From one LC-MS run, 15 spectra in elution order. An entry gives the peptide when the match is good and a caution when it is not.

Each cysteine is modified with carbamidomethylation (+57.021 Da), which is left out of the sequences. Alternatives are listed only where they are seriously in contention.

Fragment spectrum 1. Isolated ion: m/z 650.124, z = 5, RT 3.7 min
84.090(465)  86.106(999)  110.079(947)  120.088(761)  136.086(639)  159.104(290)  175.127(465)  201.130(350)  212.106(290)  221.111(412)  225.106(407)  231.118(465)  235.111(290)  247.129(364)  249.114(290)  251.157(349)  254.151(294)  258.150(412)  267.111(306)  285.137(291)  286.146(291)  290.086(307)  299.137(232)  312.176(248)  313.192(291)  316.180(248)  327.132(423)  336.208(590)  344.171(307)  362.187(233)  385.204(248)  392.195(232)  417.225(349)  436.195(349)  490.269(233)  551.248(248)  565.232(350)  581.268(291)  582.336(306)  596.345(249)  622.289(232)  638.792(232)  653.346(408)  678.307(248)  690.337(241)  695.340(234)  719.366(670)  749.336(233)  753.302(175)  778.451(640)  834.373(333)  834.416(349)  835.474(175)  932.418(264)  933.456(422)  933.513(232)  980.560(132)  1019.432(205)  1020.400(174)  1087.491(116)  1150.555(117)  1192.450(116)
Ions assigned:
y4 565.232
y5 678.307
y6 749.336
y8 933.456
b3 336.208
b6 653.346
Interpretation: VVHLM(ox)GLMSDGGVHSHIEHFIALALECEK selected as M+1
Chance of being right: 50%
Other contenders: VVHLMGLM(ox)SDGGVHSHIEHFIALALECEK selected as M+1 10%

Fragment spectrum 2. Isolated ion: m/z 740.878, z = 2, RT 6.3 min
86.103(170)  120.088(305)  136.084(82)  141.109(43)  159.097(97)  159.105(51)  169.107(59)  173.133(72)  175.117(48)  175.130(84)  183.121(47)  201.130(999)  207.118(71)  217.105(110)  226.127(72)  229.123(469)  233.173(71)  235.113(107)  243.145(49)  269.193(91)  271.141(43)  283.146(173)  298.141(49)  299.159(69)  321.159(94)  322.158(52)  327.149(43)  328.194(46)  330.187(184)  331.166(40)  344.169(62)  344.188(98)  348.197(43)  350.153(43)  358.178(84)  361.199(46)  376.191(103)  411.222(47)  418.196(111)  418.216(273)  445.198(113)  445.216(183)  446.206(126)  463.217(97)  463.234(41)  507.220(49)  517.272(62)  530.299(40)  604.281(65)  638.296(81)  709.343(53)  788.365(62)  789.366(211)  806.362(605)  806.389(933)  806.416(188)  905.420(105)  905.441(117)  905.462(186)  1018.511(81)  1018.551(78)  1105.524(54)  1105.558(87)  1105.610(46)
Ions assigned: -
Interpretation: no peptide assigned

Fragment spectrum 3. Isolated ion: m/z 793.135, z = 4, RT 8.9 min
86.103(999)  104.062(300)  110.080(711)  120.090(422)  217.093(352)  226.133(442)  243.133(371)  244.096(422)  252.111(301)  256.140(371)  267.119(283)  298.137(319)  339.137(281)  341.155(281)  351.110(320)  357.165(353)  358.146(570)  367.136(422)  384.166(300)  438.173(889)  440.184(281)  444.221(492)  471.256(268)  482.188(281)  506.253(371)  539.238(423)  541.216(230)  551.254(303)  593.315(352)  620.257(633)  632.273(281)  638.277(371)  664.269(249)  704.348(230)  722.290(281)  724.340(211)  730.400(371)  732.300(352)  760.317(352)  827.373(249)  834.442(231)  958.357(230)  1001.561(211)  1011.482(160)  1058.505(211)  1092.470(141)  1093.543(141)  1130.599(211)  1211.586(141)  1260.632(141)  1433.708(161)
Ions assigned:
y6 730.400
y9 1001.561
b3 367.136
b4 438.173
b5 551.254
b6 638.277
b23-H2O(2+) 1211.586
a3 339.137
Interpretation: N(deam)NHAISLTPPSAYDEIGQMQASINENILK
Chance of being right: 30%
Other contenders: NN(deam)HAISLTPPSAYDEIGQMQASINENILK 30%

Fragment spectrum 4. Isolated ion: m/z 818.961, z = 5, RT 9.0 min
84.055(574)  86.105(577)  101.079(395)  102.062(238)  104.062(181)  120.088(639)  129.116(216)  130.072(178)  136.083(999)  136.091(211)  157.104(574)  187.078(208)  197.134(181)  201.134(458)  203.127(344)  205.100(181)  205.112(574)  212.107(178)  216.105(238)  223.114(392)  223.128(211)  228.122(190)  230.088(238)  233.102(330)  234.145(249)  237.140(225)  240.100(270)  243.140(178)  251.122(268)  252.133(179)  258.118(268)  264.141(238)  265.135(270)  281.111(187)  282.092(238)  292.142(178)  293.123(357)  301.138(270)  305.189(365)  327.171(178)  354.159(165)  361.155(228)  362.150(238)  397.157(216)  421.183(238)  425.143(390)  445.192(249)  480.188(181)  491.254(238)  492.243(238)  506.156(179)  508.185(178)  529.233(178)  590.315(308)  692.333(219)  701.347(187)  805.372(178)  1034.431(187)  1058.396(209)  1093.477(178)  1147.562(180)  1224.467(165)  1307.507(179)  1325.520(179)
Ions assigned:
y2 234.145
y6 590.315
y11 1147.562
b3 361.155
y7-NH3 701.347
a2 205.100
Interpretation: TMQYLYHDGDTYQFMDIESYEQIALNDSQVGEASK selected as M+1
Chance of being right: 40%
Other contenders: TMQYLYHDGDTYQFMDIESYEQ(deam)IALNDSQVGEASK 5%; TMQYLYHDGDTYQ(deam)FMDIESYEQIALNDSQVGEASK 5%

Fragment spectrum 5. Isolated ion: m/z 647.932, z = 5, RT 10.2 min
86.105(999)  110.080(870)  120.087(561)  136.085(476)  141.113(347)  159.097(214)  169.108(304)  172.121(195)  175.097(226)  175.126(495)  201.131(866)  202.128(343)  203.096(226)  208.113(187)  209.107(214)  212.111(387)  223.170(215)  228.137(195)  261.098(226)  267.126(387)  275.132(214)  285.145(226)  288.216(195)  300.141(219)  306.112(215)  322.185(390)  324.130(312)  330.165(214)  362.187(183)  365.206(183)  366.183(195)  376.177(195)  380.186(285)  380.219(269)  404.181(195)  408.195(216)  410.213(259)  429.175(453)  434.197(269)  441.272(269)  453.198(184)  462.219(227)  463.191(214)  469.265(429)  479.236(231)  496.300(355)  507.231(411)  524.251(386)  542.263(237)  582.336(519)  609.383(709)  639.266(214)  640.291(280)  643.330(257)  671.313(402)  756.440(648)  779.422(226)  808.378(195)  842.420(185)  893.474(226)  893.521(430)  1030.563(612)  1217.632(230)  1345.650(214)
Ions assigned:
y4 496.300
y5 609.383
y6 756.440
y7 893.521
y8 1030.563
Interpretation: DLPPNTNFAGAIPAMEIHEWHHFLAHLR selected as M+1
Chance of being right: 50%
Other contenders: DLPPNTN(deam)FAGAIPAMEIHEWHHFLAHLR 5%; DLPPN(deam)TNFAGAIPAMEIHEWHHFLAHLR 5%

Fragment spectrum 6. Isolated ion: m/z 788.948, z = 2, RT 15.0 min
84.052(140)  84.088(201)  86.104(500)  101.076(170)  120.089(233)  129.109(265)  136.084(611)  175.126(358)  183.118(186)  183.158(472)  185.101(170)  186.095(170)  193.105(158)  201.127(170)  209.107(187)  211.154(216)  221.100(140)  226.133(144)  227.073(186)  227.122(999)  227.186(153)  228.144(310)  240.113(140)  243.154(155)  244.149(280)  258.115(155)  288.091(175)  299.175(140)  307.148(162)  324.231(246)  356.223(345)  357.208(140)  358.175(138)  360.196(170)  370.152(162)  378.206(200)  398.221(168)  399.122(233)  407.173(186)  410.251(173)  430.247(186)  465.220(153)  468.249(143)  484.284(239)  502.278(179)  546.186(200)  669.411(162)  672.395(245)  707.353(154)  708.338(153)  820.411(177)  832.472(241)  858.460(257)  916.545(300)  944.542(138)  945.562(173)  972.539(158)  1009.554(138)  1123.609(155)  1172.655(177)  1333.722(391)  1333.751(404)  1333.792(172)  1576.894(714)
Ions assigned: -
Interpretation: no confident match

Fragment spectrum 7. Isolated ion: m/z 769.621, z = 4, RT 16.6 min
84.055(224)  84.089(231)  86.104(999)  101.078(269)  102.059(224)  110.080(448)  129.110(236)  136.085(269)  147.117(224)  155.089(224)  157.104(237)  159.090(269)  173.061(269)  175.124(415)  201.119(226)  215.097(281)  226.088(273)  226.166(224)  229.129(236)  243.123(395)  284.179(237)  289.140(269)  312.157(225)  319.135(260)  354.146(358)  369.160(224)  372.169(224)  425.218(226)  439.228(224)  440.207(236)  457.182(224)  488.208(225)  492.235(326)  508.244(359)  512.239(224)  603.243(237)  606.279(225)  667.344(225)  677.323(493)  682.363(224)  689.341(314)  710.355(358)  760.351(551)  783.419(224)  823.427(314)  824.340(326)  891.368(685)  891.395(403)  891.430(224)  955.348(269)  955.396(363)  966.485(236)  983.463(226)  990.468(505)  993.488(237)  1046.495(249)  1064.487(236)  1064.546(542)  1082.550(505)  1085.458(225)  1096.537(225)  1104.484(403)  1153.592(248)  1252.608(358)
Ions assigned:
y3 492.235
y4 606.279
y5 677.323
y6 824.340
y7 955.396
y17(2+) 983.463
y6-CH4SO 760.351
y7-CH4SO 891.395
y20-NH3(2+) 1104.484
imm. W 159.090
Interpretation: GVELSNHLTSAVALIGDEQNAMM(ox)ANWMR selected as M+1
Chance of being right: 40%
Other contenders: GVELSNHLTSAVALIGDEQNAM(ox)MANWMR selected as M+1 10%; GVELSN(deam)HLTSAVALIGDEQNAMM(ox)ANWMR 5%

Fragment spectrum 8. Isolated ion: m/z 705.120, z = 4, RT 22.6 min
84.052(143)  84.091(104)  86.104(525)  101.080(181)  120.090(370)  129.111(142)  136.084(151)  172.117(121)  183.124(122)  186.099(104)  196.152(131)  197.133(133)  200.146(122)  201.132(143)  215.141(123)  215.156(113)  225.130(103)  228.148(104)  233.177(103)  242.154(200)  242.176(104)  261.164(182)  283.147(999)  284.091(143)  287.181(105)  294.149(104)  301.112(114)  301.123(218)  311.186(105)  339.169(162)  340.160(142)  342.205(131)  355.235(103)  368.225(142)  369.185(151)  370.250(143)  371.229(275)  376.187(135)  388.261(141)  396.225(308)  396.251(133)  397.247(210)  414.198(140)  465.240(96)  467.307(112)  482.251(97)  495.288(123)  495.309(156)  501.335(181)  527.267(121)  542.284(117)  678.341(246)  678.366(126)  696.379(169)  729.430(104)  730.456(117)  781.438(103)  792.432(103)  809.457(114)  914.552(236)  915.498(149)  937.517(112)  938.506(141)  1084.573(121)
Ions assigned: -
Interpretation: unassigned

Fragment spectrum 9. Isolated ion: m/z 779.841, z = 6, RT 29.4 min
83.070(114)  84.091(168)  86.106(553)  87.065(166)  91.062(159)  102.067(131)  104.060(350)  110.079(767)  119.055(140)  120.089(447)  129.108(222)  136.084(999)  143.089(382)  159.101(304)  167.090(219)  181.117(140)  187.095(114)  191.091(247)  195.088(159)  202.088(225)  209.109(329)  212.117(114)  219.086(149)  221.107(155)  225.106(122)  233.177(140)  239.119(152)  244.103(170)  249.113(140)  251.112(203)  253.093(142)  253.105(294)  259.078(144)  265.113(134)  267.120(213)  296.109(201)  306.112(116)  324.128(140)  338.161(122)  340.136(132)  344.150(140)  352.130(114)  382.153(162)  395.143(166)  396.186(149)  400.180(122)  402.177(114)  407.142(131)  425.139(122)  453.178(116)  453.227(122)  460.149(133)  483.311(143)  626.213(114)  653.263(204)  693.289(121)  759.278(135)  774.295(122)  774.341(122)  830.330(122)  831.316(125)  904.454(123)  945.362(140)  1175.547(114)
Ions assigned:
y4 483.311
y7 904.454
y10 1175.547
b2-H2O 259.078
b4-H2O 460.149
b7-H2O 774.295
Interpretation: EM(ox)NSSNLYMSMSSWCYTHSLDGAGLFLFDHAAEEYEHAKK selected as M+1
Chance of being right: 50%
Other contenders: EM(ox)NSSN(deam)LYMSMSSWCYTHSLDGAGLFLFDHAAEEYEHAKK 5%

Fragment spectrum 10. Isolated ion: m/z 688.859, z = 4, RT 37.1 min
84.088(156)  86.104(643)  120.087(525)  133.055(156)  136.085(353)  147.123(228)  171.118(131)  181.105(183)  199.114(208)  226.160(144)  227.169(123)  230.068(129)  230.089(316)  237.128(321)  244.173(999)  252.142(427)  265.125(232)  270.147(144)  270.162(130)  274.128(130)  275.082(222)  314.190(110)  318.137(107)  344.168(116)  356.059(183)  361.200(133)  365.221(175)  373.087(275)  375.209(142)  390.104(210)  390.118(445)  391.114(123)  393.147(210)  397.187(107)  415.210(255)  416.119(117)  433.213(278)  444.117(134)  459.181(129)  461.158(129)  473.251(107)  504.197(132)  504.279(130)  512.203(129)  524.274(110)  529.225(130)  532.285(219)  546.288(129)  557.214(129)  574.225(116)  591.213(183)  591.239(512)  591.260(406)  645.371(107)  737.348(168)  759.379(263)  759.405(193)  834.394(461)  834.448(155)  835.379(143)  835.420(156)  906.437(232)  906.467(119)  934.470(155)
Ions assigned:
y6 737.348
y7 834.394
b5 546.288
b6 645.371
b7 759.405
b8 906.467
b4-H2O 365.221
Interpretation: LPATYVNFLLCNNALIVPTYNDPK selected as M+2
Chance of being right: 30%
Other contenders: LPATYVNFLLCNDALIVPTYNDPK selected as M+1 20%; LPATYVNFLLCNN(deam)ALIVPTYNDPK selected as M+1 10%; LPATYVNFLLCN(deam)NALIVPTYNDPK selected as M+1 5%

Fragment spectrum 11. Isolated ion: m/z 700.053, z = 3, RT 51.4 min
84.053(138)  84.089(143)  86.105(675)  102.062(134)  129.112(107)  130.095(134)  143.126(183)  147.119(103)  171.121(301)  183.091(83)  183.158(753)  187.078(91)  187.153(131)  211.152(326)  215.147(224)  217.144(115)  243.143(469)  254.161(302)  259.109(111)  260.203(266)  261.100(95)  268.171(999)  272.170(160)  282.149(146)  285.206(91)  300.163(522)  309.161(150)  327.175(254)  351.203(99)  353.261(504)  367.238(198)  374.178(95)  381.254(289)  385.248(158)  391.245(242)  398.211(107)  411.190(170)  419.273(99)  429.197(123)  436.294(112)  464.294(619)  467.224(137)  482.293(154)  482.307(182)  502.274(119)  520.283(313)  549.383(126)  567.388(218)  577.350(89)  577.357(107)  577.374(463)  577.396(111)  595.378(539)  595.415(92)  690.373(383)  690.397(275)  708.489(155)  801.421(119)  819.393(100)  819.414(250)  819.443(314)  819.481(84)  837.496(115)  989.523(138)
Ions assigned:
y3 391.245
y4 520.283
y6 690.397
y7 819.414
y9 989.523
b3 268.171
b4 381.254
b5 482.293
b6 595.378
b8 837.496
y4-H2O 502.274
y7-H2O 801.421
b5-H2O 464.294
b6-H2O 577.374
b8-H2O 819.481
a6 567.388
internal-LGIT 385.248
internal-EGLE 429.197
Interpretation: PLGITLLEASNGLEGLEMLK
Chance of being right: 99%
Chemical formula: C93H160N22O30S

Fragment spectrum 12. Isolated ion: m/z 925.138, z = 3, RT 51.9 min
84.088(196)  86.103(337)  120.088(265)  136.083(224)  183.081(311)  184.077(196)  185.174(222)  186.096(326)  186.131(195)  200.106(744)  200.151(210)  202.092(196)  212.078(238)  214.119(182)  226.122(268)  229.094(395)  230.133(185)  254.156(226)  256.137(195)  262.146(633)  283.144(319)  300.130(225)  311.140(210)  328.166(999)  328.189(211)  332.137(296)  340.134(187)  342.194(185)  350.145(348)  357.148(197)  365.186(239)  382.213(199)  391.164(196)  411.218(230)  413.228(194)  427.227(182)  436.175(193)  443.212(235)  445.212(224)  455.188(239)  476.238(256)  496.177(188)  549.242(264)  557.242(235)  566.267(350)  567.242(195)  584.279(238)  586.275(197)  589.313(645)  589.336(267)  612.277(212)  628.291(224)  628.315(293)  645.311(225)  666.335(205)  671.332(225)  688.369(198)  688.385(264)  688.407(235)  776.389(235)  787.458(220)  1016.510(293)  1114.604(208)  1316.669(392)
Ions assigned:
y4 476.238
y5 589.313
y6 688.385
y7 787.458
y9 1016.510
y12 1316.669
b2 200.106
Interpretation: AQFDSLIGNANNLVSNVNN(deam)VVLDVDK
Chance of being right: 40%
Other contenders: AQFDSLIGNANNLVSN(deam)VNNVVLDVDK 30%; AQFDSLIGNANNLVSNVN(deam)NVVLDVDK 20%
Protein match: MCE family protein (F7218_03135, A0A7K1P076)
Position in protein: 192-217

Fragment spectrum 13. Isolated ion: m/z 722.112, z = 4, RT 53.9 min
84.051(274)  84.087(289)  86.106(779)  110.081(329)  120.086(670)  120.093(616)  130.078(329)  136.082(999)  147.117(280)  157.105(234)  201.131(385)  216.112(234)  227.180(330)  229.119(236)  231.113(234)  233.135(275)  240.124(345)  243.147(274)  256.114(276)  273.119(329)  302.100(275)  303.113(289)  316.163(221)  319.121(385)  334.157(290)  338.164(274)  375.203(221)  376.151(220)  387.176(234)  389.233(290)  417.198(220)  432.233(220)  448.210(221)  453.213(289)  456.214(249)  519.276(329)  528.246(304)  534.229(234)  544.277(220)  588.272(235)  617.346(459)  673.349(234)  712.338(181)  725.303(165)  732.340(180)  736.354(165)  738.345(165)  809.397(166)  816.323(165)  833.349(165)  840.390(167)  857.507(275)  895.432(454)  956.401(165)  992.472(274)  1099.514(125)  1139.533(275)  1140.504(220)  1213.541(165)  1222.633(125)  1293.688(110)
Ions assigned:
y5 617.346
y7 895.432
y7(2+) 448.210
y8 992.472
y9 1139.533
Interpretation: FALGLIGGVQLAGNTWM(ox)FPYDVNQTR selected as M+1
Chance of being right: 25%
Other contenders: FALGLIGGVQLAGN(deam)TWM(ox)FPYDVNQTR 10%

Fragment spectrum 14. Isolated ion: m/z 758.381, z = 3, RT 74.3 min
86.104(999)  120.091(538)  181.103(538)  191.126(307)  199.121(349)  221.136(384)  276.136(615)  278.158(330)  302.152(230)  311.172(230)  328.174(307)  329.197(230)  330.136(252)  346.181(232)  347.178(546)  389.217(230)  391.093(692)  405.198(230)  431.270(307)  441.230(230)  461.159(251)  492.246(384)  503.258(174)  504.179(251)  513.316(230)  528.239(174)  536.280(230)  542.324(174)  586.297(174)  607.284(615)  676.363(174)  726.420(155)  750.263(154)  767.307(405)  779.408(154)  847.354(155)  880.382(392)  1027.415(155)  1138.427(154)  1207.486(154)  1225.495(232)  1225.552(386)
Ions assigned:
y2 278.158
y4 492.246
y5 607.284
y6 767.307
y7 880.382
y10 1225.552
b3 347.178
internal-QFL 389.217
internal-CN(deam)D 391.093
internal-ICN(deam)D 504.179
Interpretation: AFQFLGLSALPTFICN(deam)DVMK
Chance of being right: 90%
Chemical formula: C105H161N23O29S2

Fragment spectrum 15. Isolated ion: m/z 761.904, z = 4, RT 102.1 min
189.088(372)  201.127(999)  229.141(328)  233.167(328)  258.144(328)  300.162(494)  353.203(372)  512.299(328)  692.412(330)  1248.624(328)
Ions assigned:
b2 201.127
b3 258.144
b22(2+) 1248.624
Interpretation: SLGNVLDAQKLAM(ox)EYGVEELRYFLLR selected as M+1
Chance of being right: 20%
Other contenders: DIAVLTGGQVISEELGLTLENAEVEFLGK 20%

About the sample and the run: Proteins were digested with trypsin.